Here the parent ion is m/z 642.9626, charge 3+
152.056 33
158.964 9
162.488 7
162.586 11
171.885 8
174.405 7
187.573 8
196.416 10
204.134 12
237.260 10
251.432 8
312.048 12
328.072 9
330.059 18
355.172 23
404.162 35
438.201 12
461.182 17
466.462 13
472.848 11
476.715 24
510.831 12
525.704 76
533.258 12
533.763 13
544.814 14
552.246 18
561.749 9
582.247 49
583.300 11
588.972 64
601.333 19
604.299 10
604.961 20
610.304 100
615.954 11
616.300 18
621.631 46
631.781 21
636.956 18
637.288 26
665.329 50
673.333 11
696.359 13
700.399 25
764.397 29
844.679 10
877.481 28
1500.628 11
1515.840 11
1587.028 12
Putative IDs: {"RRPS[Phospho]DDNELVLNM[Oxidation]SGK": "99%"}
Elemental formula: C74H128N25O31PS; Calculated monoisotopic mass: 1925.8666 Da; Error: -0.3 ppm; Share of listed intensity explained: 63%; Bonds covered: 8 of 15; Precursor neutral mass: 1925.866 Da
Ions assigned:
m/z 204.134: y2+
m/z 355.172: b6-H3PO4++
m/z 404.162: b6++
m/z 438.201: y4+
m/z 461.182: b7++
m/z 476.715: b8-H3PO4++
m/z 525.704: b8++
m/z 533.258: b9-H3PO4++
m/z 533.763: b9-H3PO4++ iso1
m/z 552.246: y5+
m/z 582.247: b9++
m/z 601.333: y6-CH4SO+
m/z 610.304: p-H3PO4+++
m/z 621.631: p-CH4SO+++
m/z 631.781: b10++
m/z 636.956: p-H2O+++
m/z 637.288: p-NH3+++
m/z 665.329: y6+
m/z 696.359: b12-H3PO4++
m/z 700.399: y7-CH4SO+
m/z 764.397: y7+
m/z 877.481: y8+

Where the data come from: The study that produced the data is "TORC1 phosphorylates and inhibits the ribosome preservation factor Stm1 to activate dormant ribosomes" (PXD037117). Organisms in this study: Saccharomyces cerevisiae and Homo sapiens. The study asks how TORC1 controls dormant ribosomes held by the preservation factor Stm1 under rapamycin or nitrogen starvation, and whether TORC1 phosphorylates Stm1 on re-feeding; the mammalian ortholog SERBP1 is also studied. The sample: extract: phosphopeptides (Fe(III)-IMAC enrichment). The experiment used Orbitrap Fusion Lumos as its mass spectrometer.